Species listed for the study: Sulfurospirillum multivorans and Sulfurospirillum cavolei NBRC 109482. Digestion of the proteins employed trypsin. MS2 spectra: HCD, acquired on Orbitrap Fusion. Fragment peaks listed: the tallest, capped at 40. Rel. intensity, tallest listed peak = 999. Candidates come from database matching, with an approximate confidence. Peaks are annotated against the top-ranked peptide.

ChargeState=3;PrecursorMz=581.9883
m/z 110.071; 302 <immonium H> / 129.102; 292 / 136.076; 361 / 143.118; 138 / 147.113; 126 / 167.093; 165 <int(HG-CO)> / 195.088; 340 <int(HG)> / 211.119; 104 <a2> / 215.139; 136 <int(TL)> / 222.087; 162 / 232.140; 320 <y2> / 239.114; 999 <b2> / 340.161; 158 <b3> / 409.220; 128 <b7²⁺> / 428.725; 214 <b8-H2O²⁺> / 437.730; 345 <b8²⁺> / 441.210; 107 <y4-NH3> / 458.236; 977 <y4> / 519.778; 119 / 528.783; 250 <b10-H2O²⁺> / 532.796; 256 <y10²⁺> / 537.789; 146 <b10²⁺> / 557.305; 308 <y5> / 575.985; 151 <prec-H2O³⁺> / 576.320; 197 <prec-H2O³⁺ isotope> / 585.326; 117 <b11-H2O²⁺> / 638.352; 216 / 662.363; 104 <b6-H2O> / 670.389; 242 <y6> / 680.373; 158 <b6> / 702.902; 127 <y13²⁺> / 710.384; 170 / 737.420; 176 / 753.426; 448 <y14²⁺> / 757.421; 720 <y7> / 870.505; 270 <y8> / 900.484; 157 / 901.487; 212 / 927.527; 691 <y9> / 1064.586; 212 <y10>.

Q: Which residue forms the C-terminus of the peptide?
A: Residue: arginine (R).

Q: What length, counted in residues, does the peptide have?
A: A total of 16 residues.

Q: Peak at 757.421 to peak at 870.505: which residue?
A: Gap 113.084: leucine or isoleucine (L/I), residue mass 113.084.

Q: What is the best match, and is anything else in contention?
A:
* THTLVQHGLSLVPEGR, 0.99
Further peaks fit a co-eluting peptide: GLKAPNEMYVTQVYK, charge 3, m/z 580.97; its peaks: y1 147.11, y5 638.35, b7 710.38, y6 737.42, y7 900.48